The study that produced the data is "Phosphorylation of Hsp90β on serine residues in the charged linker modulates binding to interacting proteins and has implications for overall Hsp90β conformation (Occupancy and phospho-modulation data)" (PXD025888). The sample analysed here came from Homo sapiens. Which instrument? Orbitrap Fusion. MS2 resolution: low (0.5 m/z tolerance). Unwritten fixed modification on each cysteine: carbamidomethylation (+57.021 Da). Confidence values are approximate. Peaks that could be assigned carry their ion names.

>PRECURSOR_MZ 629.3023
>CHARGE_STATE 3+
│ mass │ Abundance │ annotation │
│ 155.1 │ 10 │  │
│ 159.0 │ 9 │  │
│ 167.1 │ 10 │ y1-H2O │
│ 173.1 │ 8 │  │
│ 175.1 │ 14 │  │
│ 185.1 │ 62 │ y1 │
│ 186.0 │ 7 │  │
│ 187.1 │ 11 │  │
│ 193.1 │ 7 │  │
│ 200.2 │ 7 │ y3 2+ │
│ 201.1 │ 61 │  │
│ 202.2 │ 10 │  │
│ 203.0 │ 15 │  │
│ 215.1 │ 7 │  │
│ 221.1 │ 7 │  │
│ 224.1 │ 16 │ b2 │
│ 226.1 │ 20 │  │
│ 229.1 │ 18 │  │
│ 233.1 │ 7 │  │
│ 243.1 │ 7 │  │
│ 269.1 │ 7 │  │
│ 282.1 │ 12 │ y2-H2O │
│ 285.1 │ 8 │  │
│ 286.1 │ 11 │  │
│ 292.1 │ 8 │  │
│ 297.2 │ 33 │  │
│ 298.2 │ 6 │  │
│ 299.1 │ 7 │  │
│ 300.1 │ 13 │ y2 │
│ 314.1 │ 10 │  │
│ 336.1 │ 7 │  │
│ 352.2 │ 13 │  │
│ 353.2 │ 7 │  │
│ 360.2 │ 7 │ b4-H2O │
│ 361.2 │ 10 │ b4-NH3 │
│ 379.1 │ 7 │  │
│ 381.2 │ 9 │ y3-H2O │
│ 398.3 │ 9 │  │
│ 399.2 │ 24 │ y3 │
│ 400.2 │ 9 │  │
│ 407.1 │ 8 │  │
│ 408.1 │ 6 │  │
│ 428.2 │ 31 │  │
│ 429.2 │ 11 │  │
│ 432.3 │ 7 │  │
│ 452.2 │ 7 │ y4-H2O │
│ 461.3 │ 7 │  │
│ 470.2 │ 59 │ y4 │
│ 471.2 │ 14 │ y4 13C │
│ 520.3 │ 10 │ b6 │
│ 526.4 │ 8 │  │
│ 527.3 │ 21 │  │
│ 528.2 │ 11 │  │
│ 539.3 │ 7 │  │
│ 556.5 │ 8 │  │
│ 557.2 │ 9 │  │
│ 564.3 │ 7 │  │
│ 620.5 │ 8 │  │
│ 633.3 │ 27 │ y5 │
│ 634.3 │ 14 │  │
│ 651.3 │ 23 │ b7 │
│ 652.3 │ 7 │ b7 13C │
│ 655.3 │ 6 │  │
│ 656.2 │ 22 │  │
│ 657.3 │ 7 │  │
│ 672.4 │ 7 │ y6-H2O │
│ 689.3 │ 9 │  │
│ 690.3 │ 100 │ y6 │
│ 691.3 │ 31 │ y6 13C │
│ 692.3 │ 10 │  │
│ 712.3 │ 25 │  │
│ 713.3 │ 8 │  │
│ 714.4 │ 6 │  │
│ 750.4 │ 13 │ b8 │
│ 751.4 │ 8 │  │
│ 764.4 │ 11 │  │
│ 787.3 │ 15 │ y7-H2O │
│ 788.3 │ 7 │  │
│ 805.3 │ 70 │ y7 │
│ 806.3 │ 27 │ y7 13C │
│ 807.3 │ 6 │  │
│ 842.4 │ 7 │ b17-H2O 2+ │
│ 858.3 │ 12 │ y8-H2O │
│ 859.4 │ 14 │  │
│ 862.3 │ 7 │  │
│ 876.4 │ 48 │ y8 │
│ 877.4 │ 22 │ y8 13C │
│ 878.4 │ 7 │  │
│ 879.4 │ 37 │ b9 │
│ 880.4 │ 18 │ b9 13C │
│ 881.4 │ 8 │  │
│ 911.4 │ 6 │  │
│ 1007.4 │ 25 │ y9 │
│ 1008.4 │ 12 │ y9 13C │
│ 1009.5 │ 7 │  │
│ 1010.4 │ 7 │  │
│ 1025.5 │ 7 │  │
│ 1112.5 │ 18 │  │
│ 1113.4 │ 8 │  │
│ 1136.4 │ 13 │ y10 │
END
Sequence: SK(+8.01)PGAAMVEMADGYAVDR(+10.01)
Probability correct: 0.99
Modifications: a heavy SILAC label on K2 and a heavy SILAC label on R18
Monoisotopic mass: 1884.8829 Da
Intensity explained: 51%
Protein match: Heterogeneous nuclear ribonucleoprotein L (HNRNPL, P14866)
Protein positions: 417-434
Residues the ladder does not order: S1-K2, P3-A6